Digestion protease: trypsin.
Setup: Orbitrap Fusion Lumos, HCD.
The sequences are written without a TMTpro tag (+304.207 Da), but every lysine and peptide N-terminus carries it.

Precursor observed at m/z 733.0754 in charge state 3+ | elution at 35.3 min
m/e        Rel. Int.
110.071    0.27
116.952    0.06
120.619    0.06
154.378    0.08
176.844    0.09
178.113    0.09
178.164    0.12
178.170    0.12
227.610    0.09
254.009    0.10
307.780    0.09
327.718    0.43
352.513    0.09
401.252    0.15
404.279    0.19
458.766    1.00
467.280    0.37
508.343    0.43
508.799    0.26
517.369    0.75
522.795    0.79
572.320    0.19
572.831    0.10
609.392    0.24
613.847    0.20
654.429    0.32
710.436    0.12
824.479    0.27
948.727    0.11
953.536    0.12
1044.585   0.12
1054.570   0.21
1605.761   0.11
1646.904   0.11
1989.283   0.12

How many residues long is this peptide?
A total of 14 residues.

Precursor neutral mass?
Applying (m/z − 1.00728) × 3 yields 2196.204 Da.

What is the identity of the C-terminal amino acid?
That is lysine (K).

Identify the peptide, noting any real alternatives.
- VLHFDQVTENTTGK - 99%

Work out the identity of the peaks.
458.766 = b5²⁺, 522.795 = b6²⁺, 517.369 = b2, 508.343 = y2, 327.718 = b3²⁺, 654.429 = b3, 110.071 = immonium H, 824.479 = y5, 609.392 = y3, 1054.570 = y7, 613.847 = b8-H2O²⁺, 404.279 = b1, 401.252 = b4²⁺, 1044.585 = b6, 953.536 = y6, 710.436 = y4

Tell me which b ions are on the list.
b1, b2, b3, b4, b5 and b6.

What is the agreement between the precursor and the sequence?
The m/z should be 733.0751 in theory, so the error is +0.4 ppm.